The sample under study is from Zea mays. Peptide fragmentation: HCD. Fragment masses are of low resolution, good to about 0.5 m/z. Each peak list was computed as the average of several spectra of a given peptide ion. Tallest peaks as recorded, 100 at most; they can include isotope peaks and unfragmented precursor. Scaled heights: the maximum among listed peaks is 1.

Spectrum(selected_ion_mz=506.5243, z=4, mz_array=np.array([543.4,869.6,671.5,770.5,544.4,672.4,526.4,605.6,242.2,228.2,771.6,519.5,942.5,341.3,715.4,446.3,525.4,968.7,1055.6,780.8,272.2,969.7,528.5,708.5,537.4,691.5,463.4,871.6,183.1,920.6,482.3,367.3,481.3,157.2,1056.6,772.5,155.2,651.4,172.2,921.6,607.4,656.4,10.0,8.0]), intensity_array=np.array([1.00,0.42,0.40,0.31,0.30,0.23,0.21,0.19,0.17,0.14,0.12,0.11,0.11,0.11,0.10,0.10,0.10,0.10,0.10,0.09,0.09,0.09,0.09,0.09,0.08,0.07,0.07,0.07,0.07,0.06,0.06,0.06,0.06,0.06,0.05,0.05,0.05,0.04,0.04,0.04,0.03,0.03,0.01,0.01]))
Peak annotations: 272.2 [y5 2+], 446.3 [y4], 519.5 [b10-H2O 2+], 525.4 [y5-H2O], 526.4 [y5-NH3], 528.5 [b10 2+], 543.4 [y5], 544.4 [y5 13C], 605.6 [y12 2+], 671.5 [y6], 672.4 [y6 13C], 715.4 [b6], 770.5 [y7], 771.6 [y7 13C], 780.8 [y15 2+ or b15-H2O 2+], 869.6 [y8], 871.6 [b8], 942.5 [b9], 968.7 [y9 or y18 2+], 1055.6 [b10], 1056.6 [b10 13C]
Proposed peptide: SM(+15.99)TQHNVGALVVVKPGQNK (confidence 0.99)
Mods: oxidation on M2
Molecular formula: C86H147N27O27S
Monoisotopic mass: 2022.0680 Da